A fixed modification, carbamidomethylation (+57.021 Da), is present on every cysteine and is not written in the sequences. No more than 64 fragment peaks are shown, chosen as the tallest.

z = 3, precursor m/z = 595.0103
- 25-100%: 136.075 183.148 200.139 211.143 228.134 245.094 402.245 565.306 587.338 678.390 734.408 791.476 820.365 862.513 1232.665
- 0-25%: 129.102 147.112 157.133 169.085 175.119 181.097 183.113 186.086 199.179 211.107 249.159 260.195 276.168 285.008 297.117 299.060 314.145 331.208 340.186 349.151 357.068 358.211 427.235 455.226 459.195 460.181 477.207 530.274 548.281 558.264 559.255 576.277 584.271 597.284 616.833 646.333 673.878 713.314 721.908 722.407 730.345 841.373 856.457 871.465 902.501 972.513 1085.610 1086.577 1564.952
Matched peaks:
147.112: y1 +K
260.195: y2 +I
587.338: y5 +PTE
734.408: y6 +F
871.465: y7 +H
972.513: y8 +T
1232.665: y10 +FL
616.833: y10(2+)
721.908: y12(2+) +PI
228.134: b2 +IN
129.102: y1-H2O
427.235: y7-H2O(2+)
211.107: b2-NH3
200.139: a2
358.211: int PIF
Peptide matches:
  INLPIFLTHFPTEIK 0.99
Calculated monoisotopic mass: 1782.0080 Da
Precursor error: +0.6 ppm
Backbone bonds with an ion: 9 of 14
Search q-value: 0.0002
Protein: asparagine--tRNA ligase (MEDL_34855, A0A8S3SMD8)
Organism: Mytilus edulis
Measured neutral mass: 1782.009 Da
Stretches of unproven order: I1-N2, P4-I5, F6-L7, P11-E13
Probable second peptide in the scan: QGQYVPM[Oxidation]PIEEQVAIIYAGVR, 4+, precursor 595.06. Ions: y1 175.119, b2 186.086, b3 314.145, y3 331.208, y4 402.245, b4 477.207, y5 565.306, b5 576.277, y6 678.390, y7 791.476, b7 820.365, y8 862.513

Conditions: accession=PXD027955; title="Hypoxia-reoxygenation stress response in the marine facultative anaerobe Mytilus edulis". Sampled organism(s): Mytilus edulis. Sample details: material: digestive gland mitochondria; extract: phosphoprotein enrichment; treatment: hypoxia-reoxygenation (10 min anoxia, 15 min reoxygenation). The peptides result from digestion with trypsin. The instrument was Q Exactive.